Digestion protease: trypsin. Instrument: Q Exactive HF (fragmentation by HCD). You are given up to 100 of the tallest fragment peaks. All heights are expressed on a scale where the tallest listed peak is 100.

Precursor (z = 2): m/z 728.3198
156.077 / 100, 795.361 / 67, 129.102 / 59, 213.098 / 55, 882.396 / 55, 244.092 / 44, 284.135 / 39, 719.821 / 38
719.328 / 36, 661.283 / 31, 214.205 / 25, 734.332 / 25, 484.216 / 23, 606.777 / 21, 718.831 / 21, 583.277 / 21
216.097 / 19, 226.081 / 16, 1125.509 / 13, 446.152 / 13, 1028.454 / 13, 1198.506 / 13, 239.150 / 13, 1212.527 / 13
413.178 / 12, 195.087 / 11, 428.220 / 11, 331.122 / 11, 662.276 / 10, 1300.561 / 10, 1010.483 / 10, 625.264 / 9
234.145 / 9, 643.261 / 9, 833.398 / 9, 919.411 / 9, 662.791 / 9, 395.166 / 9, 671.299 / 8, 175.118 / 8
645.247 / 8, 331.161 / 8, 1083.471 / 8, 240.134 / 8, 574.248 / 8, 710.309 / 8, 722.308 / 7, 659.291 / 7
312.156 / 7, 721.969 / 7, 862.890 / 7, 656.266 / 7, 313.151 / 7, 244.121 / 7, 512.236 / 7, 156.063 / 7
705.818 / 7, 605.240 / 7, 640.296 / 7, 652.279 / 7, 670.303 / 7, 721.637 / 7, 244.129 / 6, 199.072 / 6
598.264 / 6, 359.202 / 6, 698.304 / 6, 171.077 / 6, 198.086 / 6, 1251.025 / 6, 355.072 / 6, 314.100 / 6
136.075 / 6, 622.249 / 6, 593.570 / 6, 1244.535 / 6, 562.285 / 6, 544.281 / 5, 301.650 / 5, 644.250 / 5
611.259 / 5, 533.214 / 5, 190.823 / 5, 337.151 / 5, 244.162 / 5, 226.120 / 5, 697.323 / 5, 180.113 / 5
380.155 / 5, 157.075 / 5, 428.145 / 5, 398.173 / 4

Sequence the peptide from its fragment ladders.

From precursor m/z 728.3198 and charge 2+, the neutral mass comes to 1454.625 Da.

y ions, from the C-terminus, starting at water plus a proton (19.018):
y1 156.077: +137.059 = H
y2 213.098: +57.021 = G
y3 284.135: +71.037 = A
y4 413.178: +129.043 = E
y5 484.216: +71.038 = A
y6 583.277: +99.061 = V
y7 698.304: +115.027 = D
y8 795.361: +97.057 = P
y9 882.396: +87.035 = S
y10 1010.483: +128.087 = K
y11 1125.509: +115.026 = D
y12 1212.527: +87.018 = S
The last y ion falls 243.11 short of MH+, which corresponds to a gap that may be D + K, or D + Q, or E + N, or G + W (this step gives no order)

Beginning at a proton (1.007), read the b ions from the N-terminus:
b2 244.092: +243.085 = a gap that may be D + Q, or E + N, or G + W (this step gives no order)
b3 331.122: +87.030 = S
b4 446.152: +115.030 = D
b5 574.248: +128.096 = K
b6 661.283: +87.035 = S
b(n) 1300.561: +639.278 = a gap (residues unknown)
MH+ - H2O - last b ion: 137.06 = H

Combined: {243.085}SDKSPDVAEAGH. These steps give only the mass of each gap.

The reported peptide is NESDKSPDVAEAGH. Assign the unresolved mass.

The gap of 243.085 is NE, calculated 243.086.
Peptide mass: 1454.627 Da (calculated).

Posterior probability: 0.99
Fragment ions: {"156.077": "y(1)+", "195.087": "y(2)-H2O+", "213.098": "y(2)+", "216.097": "a(2)+", "226.081": "b(2)-H2O+", "244.092": "b(2)+", "244.129": "int DK", "284.135": "y(3)+", "312.156": "int PDV", "313.151": "int SDK-H2O", "314.100": "b(3)-NH3+", "331.122": "b(3)+", "331.161": "int SDK", "395.166": "y(4)-H2O+", "413.178": "y(4)+", "428.145": "b(4)-H2O+", "446.152": "b(4)+", "484.216": "y(5)+", "512.236": "int PDVAE", "574.248": "b(5)+", "583.277": "y(6)+", "598.264": "y(12)-NH3++", "606.777": "y(12)++", "643.261": "b(6)-H2O+", "644.250": "b(6)-NH3+", "661.283": "b(6)+", "662.791": "y(13)-NH3++", "671.299": "y(13)++", "698.304": "y(7)+", "719.328": "precursor-H2O++", "719.821": "precursor-NH3++", "795.361": "y(8)+", "882.396": "y(9)+", "1010.483": "y(10)+", "1125.509": "y(11)+", "1212.527": "y(12)+", "1300.561": "b(13)+"}